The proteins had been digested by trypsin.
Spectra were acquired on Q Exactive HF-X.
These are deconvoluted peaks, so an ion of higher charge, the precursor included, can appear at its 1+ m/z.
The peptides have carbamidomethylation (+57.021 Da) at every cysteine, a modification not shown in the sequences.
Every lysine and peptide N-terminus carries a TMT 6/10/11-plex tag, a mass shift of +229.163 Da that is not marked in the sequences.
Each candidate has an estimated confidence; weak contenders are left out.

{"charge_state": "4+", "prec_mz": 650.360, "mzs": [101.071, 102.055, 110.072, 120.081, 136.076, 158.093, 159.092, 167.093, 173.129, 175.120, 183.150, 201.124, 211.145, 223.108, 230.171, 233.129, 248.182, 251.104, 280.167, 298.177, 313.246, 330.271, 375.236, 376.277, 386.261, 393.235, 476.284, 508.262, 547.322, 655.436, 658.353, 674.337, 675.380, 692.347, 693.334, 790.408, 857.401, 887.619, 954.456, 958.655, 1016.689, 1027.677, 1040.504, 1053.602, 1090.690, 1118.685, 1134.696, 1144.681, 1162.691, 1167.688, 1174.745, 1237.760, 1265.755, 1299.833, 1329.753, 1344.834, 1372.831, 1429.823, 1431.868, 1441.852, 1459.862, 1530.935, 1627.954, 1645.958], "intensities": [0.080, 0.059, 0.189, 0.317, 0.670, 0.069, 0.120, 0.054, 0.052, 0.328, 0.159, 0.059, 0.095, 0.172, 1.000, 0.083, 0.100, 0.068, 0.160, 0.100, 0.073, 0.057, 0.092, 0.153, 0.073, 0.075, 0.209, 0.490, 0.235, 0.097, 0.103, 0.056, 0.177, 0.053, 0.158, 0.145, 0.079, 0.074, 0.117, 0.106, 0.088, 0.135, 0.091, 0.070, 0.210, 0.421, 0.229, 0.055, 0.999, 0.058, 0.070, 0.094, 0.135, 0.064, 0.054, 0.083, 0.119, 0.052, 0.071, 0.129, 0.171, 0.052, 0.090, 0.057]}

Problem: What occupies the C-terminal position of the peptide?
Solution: R, arginine.

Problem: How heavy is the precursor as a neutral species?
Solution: 2597.411 Da, from (m/z − 1.00728) × 4.

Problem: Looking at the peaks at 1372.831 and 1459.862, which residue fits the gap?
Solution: Peak-to-peak difference 87.031; matches serine (S), residue mass 87.032.

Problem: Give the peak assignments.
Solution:
101.071,Imm-Q
136.076,Imm-Y
158.093,y1-NH3
173.129,int. SL-CO
175.120,y1
183.150,int. PL-CO
201.124,int. SL
211.145,int. PL
223.108,int. SY-CO
230.171,cleaved tag
251.104,int. SY
280.167,int. PSL-H2O
298.177,int. PSL
375.236,y3
393.235,b1
476.284,y4
508.262,b2
547.322,y5
655.436,int. PSLK
658.353,y6-NH3
674.337,b4-H2O
675.380,y6
692.347,b4
790.408,y7
1040.504,y9
1134.696,a6
1144.681,b6-H2O
1162.691,b6
1344.834,a8
1372.831,b8
1431.868,a9
1441.852,b9-H2O
1459.862,b9
1627.954,b11-H2O
1645.958,b11

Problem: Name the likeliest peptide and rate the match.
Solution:
1) YDPSLKPLSVSYDQATSLR 99%

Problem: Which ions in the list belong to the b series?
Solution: b1, b2, b4, b6, b8, b9 and b11.

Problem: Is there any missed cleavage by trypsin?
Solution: No missed sites.

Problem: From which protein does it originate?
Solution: Carbonic anhydrase 2 (CA2, P00918), residues 40 to 58.